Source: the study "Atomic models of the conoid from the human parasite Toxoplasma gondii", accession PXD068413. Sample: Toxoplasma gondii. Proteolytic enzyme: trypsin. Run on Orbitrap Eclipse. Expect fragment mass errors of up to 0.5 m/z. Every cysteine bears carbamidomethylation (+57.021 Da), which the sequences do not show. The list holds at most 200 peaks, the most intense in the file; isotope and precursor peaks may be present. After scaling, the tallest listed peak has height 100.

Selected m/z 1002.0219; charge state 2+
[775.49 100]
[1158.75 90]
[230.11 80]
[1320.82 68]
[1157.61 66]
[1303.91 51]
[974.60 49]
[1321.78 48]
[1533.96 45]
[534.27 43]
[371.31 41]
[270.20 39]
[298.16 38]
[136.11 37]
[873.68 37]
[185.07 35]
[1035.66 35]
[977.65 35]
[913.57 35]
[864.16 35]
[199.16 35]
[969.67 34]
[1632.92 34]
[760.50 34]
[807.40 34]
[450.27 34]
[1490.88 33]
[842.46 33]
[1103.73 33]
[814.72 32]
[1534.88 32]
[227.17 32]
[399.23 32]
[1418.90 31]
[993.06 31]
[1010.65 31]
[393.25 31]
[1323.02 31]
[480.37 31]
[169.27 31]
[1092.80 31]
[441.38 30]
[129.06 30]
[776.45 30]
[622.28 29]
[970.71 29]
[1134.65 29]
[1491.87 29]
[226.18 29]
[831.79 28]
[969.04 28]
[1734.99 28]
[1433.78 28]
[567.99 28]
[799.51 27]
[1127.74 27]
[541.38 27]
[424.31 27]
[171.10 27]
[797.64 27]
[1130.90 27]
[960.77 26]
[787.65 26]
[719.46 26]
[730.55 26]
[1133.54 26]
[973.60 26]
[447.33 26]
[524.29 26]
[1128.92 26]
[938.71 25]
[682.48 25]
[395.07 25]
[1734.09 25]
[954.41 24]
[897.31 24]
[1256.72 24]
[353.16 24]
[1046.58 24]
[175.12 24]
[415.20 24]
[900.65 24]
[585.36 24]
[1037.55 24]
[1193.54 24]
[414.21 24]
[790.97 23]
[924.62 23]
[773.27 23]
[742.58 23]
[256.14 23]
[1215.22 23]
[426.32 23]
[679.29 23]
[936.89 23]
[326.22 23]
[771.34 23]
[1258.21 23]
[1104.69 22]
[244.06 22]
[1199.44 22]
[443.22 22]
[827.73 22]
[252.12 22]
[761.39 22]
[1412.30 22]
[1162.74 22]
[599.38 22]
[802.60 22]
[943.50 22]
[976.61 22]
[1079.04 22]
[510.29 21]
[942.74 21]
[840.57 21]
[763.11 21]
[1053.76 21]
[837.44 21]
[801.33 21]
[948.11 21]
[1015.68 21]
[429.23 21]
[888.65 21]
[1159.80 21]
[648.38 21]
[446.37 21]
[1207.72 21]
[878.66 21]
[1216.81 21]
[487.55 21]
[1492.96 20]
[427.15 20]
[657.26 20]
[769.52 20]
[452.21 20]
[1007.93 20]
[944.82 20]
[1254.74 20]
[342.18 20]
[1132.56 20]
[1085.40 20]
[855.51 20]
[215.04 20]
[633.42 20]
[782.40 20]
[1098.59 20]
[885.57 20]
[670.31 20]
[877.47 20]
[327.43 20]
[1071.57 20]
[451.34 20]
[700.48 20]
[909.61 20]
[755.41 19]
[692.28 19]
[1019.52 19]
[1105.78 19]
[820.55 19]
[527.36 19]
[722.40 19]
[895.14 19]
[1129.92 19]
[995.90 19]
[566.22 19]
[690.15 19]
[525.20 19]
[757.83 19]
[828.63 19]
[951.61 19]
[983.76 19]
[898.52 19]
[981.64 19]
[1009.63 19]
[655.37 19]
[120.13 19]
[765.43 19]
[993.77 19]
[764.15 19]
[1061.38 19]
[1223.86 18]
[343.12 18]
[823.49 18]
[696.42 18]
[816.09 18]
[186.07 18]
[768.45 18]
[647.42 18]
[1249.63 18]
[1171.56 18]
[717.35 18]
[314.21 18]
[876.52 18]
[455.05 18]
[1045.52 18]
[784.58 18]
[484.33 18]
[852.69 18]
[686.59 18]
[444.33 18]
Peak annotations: 175.12 is y1; 534.27 is y6; 647.42 is y7; 760.50 is y8; 873.68 is y9; 974.60 is y10; 1103.73 is y11; 1216.81 is y12; 1303.91 is y13; 1418.90 is y14; 1533.96 is y15; 1632.92 is y16; 1734.09 is y17; 199.16 is b2; 270.20 is b3; 371.31 is b4; 585.36 is b6; 700.48 is b7; 252.12 is b3-18; 353.16 is b4-18; 171.10 is a2; 993.06 is prec-18(2+); 1104.69 is y11 M+1; 1534.88 is y15 M+1; 1734.99 is y17 M+1
Matches:
  TPATVDDSLETLLLTGGGSR [0.99]
Modifications: none | Calculated mass: 2002.0219 Da | Precursor mass error: +3.7 ppm | Measured neutral mass: 2002.029 Da | Order not shown by the fragments: T1-P2, T15-S19